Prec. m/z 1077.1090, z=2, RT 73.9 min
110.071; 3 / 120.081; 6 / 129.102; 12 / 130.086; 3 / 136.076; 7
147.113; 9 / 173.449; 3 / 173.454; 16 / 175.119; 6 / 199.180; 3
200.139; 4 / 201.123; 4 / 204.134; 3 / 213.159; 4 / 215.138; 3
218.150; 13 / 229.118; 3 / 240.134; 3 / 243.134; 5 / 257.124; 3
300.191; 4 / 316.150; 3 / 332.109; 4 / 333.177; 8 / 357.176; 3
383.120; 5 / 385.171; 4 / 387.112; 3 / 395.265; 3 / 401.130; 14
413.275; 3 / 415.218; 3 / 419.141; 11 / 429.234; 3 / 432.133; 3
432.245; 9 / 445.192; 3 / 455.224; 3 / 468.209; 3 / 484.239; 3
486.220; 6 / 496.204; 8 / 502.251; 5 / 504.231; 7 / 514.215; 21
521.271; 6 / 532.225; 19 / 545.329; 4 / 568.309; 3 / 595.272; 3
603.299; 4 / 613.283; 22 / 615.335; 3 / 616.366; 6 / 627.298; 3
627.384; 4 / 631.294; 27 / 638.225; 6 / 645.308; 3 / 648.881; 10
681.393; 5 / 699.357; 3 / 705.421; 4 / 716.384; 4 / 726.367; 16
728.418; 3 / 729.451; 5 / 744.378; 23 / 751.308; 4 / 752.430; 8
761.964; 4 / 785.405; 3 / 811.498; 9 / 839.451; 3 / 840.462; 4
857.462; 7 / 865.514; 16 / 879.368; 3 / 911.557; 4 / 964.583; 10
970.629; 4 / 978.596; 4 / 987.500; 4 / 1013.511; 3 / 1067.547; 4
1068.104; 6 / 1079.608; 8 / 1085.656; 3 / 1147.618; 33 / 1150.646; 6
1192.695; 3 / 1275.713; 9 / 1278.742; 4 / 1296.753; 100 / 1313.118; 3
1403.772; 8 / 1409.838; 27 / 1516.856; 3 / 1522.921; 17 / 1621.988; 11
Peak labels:
y1+ +K: 147.113
y2+ +A: 218.150
y3+ +D: 333.177
y4+ +V: 432.245
y5+ +I: 545.329
y6+ +A: 616.366
y7+ +L: 729.451
y9+ +KL: 970.629
y10+ +D: 1085.656
y12+ +PN: 1296.753
y12++: 648.881
y13+ +I: 1409.838
y13++: 705.421
y14+ +I: 1522.921
y14++: 761.964
y15+ +V: 1621.988
y15++: 811.498
y17++ +SI: 911.557
b3+ +ESD: 332.109
b4+ +S: 419.141
b5+ +I: 532.225
b6+ +V: 631.294
b7+ +I: 744.378
b8+ +I: 857.462
y1-H2O+: 129.102
y1-NH3+: 130.086
y2-H2O+: 200.139
y2-NH3+: 201.123
y3-NH3+: 316.150
y4-NH3+: 415.218
y12-H2O+: 1278.742
b4-H2O+: 401.130
b5-H2O+: 514.215
b6-H2O+: 613.283
b7-H2O+: 726.367
b8-H2O+: 839.451
a5+: 504.231
a6+: 603.299
a7+: 716.384
p-H2O++: 1068.104
internal IV: 213.159
internal SIV: 300.191
internal SIVI: 413.275
internal PNDK: 455.224
internal PNDKL: 568.309
internal PNDKLL: 681.393
First choice: ESDSIVIIPNDKLLAIVDAK
Conf.: very high, 99%
Calculated mass: 2152.1991 Da; Precursor mass error: +2.0 ppm; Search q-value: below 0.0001; Order not fixed by the main ion series: E1-D3, P9-N10, K12-L13
Probably co-isolated: AGAC[Carbamidomethyl]DYIQKPFMIEELIR [z=2] - y1+ 175.119, b6+ 638.225, b7+ 751.308, b8+ 879.368, y9+ 1147.618, y10+ 1275.713, y11+ 1403.772, y12+ 1516.856

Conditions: The study's record names Sulfurospirillum multivorans and Sulfurospirillum cavolei NBRC 109482. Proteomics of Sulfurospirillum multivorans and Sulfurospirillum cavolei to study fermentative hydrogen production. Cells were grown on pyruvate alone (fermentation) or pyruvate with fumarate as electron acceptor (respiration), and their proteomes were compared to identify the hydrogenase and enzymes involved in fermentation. Recorded for this sample: material: cells; extract: crude extract, short SDS gel cleanup. The proteins were cleaved with trypsin. How were the spectra acquired? On Orbitrap Fusion, using HCD.